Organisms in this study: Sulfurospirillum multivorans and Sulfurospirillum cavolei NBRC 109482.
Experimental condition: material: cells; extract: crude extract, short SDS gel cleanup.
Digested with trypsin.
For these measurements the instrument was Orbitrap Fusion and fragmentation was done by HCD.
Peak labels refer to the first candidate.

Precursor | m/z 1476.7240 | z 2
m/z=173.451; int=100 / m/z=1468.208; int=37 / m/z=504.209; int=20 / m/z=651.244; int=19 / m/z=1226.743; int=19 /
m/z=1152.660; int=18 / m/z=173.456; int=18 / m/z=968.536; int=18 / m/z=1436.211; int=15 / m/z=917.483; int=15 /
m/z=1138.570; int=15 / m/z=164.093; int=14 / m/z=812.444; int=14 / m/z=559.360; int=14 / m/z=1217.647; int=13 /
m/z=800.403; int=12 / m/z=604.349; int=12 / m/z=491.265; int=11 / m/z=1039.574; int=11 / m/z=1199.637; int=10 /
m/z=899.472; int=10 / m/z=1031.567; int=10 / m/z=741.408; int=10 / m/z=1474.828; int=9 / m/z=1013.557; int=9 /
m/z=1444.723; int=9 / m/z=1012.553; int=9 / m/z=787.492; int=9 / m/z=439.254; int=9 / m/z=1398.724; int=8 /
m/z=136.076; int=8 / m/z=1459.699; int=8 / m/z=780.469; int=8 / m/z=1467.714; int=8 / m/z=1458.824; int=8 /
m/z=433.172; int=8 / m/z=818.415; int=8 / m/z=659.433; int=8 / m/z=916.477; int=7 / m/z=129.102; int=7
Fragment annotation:
y_4+: 491.265
y_5+: 604.349
y_6+: 741.408
y_7+: 812.444
y_9+: 968.536
y_10+: 1039.574
y_11+: 1152.660
y_13+: 1398.724
y_1-H2O+: 129.102
b_4-NH3+: 433.172
b_5-NH3+: 504.209
b_6-NH3+: 651.244
p-CH4SO++: 1444.723
p-H2O++: 1467.714
p-NH3++: 1468.208
imm(Y): 136.076
Likeliest peptide: QTGYAM(ox)LSSGSVQEVMDLAGVAHLC(cam)AIK
Confidence in the match: high, 85%
Competing matches: QTGYAM(ox)LSSGSVQQVMDLAGVAHLC(cam)AIK via the M+1 peak [very low, 5%]
More than one peptide fits the precursor and some of the fragments.
Modifications: oxidation on M6 and carbamidomethylation on C25
Formula: C125H206N34O42S3
Calculated mass: 2951.4191 Da
Precursor mass error: +4.9 ppm
From protein: Pyruvate-ferredoxin/flavodoxin oxidoreductase (por, A0AA86AQI5)
Location: 135-162
Protein's organism: Sulfurospirillum multivorans